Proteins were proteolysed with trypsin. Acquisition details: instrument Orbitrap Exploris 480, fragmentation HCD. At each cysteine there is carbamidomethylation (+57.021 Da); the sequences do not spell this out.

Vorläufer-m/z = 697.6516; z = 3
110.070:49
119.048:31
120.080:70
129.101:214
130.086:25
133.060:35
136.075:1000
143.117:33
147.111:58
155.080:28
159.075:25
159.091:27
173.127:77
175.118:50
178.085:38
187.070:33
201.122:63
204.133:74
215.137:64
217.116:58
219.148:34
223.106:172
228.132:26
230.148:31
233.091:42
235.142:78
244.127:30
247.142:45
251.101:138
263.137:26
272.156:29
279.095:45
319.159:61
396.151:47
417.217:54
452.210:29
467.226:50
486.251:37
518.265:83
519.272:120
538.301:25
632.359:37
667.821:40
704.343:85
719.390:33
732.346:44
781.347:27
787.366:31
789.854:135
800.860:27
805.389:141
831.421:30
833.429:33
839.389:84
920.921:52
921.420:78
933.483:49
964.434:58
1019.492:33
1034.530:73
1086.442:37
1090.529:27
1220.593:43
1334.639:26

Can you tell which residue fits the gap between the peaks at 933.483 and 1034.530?
A difference of 101.047 is observed; it matches threonine (T), residue mass 101.048.

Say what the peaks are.
- y1 +R, 175.118
- y4 +GQG, 417.217
- y5 +T, 518.265
- y6 +W, 704.343
- y7 +T, 805.389
- y8 +K, 933.483
- y9 +T, 1034.530
- y11 +GE, 1220.593
- y12 +N, 1334.639
- y12 2+, 667.821
- y13 2+ +E, 732.346
- y14 2+ +D, 789.854
- y15 2+ +V, 839.389
- y16 2+ +Y, 920.921
- y17 2+ +S, 964.434
- b2 +YS, 251.101
- y14-NH3 2+, 781.347
- b2-H2O, 233.091
- b3-H2O, 396.151
- a2, 223.106
- TG internal, 159.075
- GE internal, 187.070
- TK internal, 230.148
- YV-CO internal, 235.142
- YV internal, 263.137
- immonium Y, 136.075
- immonium W, 159.091
- y16 2+ isotope, 921.420

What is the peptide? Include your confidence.
YSYVDENGETKTWTGQGR [99%]

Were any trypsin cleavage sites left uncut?
The missed-cleavage count is 1, with no cut after K11.

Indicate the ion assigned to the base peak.
The ion immonium Y gives the peak at m/z 136.075; it corresponds to the immonium ion of tyrosine.

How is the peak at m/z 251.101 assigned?
At m/z 251.101: b2, corresponding to the first 2 residues (YS), charge 1+.

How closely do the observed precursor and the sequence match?
The computed m/z is 697.6520; the error is therefore -0.5 ppm.